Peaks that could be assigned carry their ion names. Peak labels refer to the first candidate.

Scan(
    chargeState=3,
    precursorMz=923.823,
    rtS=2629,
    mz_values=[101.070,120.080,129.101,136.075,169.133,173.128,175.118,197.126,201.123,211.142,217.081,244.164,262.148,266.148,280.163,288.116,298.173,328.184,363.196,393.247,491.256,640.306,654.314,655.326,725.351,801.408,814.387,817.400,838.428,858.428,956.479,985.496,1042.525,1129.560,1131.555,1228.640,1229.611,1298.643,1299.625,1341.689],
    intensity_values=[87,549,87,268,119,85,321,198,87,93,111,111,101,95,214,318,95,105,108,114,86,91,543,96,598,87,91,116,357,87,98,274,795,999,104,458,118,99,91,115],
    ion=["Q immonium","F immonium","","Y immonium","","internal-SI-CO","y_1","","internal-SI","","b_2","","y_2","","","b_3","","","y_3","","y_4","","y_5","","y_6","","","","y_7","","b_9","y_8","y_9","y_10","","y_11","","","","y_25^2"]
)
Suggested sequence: SEALTQNLVQGSSILVSGFLAYQTSR [very high, 99%]
Molecular formula: C121H197N33O41 | Calculated mass: 2768.4345 Da | Protein match: Replication restart protein PriB (priB, Q9KUZ1) | Organism: Vibrio cholerae

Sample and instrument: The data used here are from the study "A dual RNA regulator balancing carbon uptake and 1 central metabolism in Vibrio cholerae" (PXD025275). The biological material was derived from Vibrio cholerae O1 biovar El Tor str. N16961. Conditions of this sample: material: cell lysate immunoprecipitate; genotype: wild type with SPA-tagged vcdP over-expression plasmid; treatment: anti-FLAG pull-down; medium: LB; time: mid-log phase. Proteolytic enzyme: trypsin. Fragmentation was carried out by HCD, with Q Exactive Plus as the instrument.